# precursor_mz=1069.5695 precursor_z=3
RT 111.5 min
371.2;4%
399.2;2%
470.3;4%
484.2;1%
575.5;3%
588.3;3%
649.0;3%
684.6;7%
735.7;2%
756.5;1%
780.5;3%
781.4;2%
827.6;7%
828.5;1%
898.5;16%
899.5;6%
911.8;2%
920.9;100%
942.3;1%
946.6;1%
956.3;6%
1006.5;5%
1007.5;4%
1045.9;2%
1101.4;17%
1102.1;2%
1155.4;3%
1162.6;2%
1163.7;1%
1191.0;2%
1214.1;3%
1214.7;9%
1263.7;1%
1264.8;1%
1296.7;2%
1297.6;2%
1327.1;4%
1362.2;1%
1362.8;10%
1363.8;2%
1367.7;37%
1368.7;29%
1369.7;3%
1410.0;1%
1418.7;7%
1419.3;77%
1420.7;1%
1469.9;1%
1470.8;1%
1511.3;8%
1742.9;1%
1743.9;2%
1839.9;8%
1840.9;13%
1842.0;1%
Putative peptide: [+229.1629]-ESAAPAAAPTAEAPPPSVVTRPEPQALPSPA [secure]
Formula: C139[13C]4H229N36[15N]O46
Intensity explained: 66%
Protein match: Probable ATP-dependent RNA helicase DDX17 (DDX17, Q92841)
Location: 36-66
Order not shown by the fragments: E1-A4, P5-A6, P9-E12, P14-V18, P22-E23, P24-L27, P28-S29, P30-A31
Peak identities:
371.2;4% [y4]
399.2;2% [unknown]
470.3;4% [unknown]
484.2;1% [unknown]
575.5;3% [unknown]
588.3;3% [b4]
649.0;3% [b12++]
684.6;7% [unknown]
735.7;2% [unknown]
756.5;1% [b6]
780.5;3% [y8]
781.4;2% [y8 13C]
827.6;7% [b7]
828.5;1% [b7 13C]
898.5;16% [b8]
899.5;6% [b8 13C]
911.8;2% [unknown]
920.9;100% [y18++]
942.3;1% [unknown]
946.6;1% [unknown]
956.3;6% [y19++]
1006.5;5% [y10]
1007.5;4% [unknown]
1045.9;2% [unknown]
1101.4;17% [b21++]
1102.1;2% [unknown]
1155.4;3% [y23++]
1162.6;2% [y11]
1163.7;1% [y11 13C]
1191.0;2% [unknown]
1214.1;3% [b23++]
1214.7;9% [unknown]
1263.7;1% [y12]
1264.8;1% [unknown]
1296.7;2% [b12]
1297.6;2% [b12 13C]
1327.1;4% [unknown]
1362.2;1% [unknown]
1362.8;10% [y13]
1363.8;2% [y13 13C]
1367.7;37% [b13]
1368.7;29% [b13 13C]
1369.7;3% [unknown]
1410.0;1% [unknown]
1418.7;7% [b27++]
1419.3;77% [unknown]
1420.7;1% [unknown]
1469.9;1% [unknown]
1470.8;1% [unknown]
1511.3;8% [b29++]
1742.9;1% [unknown]
1743.9;2% [unknown]
1839.9;8% [y18]
1840.9;13% [unknown]
1842.0;1% [unknown]

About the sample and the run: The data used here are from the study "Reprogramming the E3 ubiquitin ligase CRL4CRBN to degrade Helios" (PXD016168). Material from Homo sapiens was analysed. Enzymatic digestion was performed using trypsin. MS2 spectra: CID, acquired on Orbitrap Fusion Lumos. The fragment scans are low resolution (about ±0.5 m/z).